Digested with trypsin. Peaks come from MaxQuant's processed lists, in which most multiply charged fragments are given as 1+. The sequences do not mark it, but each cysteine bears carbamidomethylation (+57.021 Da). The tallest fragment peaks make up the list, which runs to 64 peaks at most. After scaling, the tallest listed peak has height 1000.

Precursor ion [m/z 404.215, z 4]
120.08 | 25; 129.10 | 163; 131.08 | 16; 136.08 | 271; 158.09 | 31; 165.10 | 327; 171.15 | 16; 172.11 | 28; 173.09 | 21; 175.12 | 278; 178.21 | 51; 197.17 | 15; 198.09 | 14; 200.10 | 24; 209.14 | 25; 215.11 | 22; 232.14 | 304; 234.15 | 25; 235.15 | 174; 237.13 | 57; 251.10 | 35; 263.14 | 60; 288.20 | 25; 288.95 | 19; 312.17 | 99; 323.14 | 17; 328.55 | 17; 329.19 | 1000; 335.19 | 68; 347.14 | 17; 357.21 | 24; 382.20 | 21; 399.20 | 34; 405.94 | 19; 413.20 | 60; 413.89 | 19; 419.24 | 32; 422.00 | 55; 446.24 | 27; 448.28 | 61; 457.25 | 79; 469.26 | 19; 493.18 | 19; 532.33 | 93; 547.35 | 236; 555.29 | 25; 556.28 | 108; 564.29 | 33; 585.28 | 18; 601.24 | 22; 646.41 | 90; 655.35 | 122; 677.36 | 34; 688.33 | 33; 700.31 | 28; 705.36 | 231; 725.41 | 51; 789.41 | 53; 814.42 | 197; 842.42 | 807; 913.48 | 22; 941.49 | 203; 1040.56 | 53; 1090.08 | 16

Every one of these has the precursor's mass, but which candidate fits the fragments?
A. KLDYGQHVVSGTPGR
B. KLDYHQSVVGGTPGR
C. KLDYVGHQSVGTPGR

KLDYGQHVVSGTPGR, option A. Per candidate, the matched b and y ions number 10 for A, 6 for B and 7 for C.

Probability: 99%
Fragment ions:
329.19 y(3)
842.42 b(7)
165.10 y(3) 2+
232.14 y(2)
175.12 y(1)
136.08 imm Y
705.36 b(6)
941.49 b(8)
814.42 a(7)
655.35 y(7)-H2O
556.28 y(6)-H2O
312.17 y(3)-NH3
413.20 b(7)-NH3 2+
1040.56 b(9)
677.36 a(6)
688.33 b(6)-NH3
564.29 b(10) 2+
158.09 y(1)-NH3
446.24 y(9)-H2O 2+
555.29 b(10)-H2O 2+
357.21 b(3)
215.11 y(2)-NH3
469.26 y(5)-H2O
323.14 internal-GQH